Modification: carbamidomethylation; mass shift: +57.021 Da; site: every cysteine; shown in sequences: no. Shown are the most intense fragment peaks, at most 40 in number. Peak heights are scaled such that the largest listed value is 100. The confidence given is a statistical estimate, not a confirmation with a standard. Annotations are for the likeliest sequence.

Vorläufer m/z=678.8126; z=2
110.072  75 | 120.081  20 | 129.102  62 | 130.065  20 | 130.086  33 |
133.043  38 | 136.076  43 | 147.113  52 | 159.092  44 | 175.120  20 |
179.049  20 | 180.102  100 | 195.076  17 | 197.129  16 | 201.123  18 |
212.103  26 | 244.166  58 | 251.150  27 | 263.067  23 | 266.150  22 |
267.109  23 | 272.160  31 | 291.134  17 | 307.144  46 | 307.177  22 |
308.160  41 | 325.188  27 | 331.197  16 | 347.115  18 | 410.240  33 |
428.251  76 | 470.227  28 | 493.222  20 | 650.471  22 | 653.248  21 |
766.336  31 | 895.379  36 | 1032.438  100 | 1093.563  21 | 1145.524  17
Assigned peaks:
mz,ion
110.072,imm(H)
129.102,y1-H2O
130.086,y1-NH3
133.043,imm(C(cam))
147.113,y1
159.092,imm(W)
195.076,b2-NH3
212.103,b2
251.150,int LH
267.109,int HE
307.144,y2
307.177,b3-H2O
308.160,b3-NH3
325.188,b3
347.115,int CW
493.222,y3
653.248,y4
766.336,y5
895.379,y6
1032.438,y7
1145.524,y8
ID: NPLHELCWCK
Estimated probability: 99%
Also possible: -
Mods: only the fixed ones | Elemental formula: C59H89N17O16S2 | Calculated mass: 1355.6115 Da | Precursor error: -0.6 ppm | Intensity explained: 56% | Backbone bonds with an ion: 8 of 9 | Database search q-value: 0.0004

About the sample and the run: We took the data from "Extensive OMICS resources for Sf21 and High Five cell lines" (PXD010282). The study's record names Spodoptera frugiperda and Trichoplusia ni. Sample details: strain: Sf21; material: cells; extract: tryptic peptides, high pH reversed-phase prefractionated; method: MaxQuant Andromeda peak list, HCD FTMS. The proteins underwent trypsin digestion. These are deconvoluted peaks, so an ion of higher charge, the precursor included, can appear at its 1+ m/z.